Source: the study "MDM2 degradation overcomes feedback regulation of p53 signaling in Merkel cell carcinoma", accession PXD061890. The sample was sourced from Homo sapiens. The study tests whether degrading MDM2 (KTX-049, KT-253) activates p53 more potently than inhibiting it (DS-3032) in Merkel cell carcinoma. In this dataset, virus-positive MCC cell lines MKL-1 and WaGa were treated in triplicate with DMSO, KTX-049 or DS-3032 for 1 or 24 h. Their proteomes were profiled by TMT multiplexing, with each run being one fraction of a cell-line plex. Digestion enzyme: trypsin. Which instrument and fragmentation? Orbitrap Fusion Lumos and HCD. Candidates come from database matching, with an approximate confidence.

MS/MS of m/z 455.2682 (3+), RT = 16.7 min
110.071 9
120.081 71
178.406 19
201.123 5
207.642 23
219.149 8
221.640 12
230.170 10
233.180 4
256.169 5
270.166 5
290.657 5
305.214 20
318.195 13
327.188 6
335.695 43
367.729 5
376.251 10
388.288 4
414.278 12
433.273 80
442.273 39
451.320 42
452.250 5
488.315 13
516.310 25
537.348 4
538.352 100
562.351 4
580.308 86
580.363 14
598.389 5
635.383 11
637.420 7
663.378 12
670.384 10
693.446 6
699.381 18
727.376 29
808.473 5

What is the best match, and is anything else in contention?
[TMTpro]-AGM[Oxidation]FVSK[TMTpro]
Probability: 99%

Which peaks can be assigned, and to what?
{"y1": 451.320, "y2": 538.352, "y3": 637.420, "b1": 376.251, "b2": 433.273, "b3": 580.308, "b4": 727.376, "b3-64": 516.310, "b4-64": 663.378, "a4": 699.381, "imm. F": 120.081, "intact tag": 305.214}

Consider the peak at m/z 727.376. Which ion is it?
At m/z 727.376: b4, corresponding to the first 4 residues (AGMF), charge 1+.

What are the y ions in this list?
y1, y2 and y3.